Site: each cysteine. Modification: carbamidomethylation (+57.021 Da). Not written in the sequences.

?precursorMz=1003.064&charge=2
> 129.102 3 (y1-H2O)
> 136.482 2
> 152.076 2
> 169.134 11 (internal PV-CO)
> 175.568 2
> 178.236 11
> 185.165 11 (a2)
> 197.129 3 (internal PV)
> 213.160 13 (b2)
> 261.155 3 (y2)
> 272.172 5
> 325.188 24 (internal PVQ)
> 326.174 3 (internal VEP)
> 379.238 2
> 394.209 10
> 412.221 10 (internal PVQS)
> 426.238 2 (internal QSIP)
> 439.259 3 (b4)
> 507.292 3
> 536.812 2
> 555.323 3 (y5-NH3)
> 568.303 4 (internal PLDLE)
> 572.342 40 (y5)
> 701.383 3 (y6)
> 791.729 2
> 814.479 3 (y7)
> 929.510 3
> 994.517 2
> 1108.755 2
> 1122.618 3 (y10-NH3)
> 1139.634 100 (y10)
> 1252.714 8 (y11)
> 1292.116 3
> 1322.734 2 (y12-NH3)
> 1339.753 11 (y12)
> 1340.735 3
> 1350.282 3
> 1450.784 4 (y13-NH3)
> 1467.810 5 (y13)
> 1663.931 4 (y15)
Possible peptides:
1. IVEPVQSIPLDLEPTLNK, 99%
Modifications: none | Monoisotopic mass: 2004.1143 Da | Explained intensity: 83% | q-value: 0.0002 | Measured neutral mass: 2004.113 Da

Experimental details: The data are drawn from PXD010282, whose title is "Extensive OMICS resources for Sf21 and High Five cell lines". The study covers Spodoptera frugiperda and Trichoplusia ni. The sample: strain: High Five; material: cells; extract: tryptic peptides, high pH reversed-phase prefractionated; method: MaxQuant Andromeda peak list, HCD FTMS. Proteolysis was carried out with trypsin. Note that fragments of known charge are reported as if singly charged.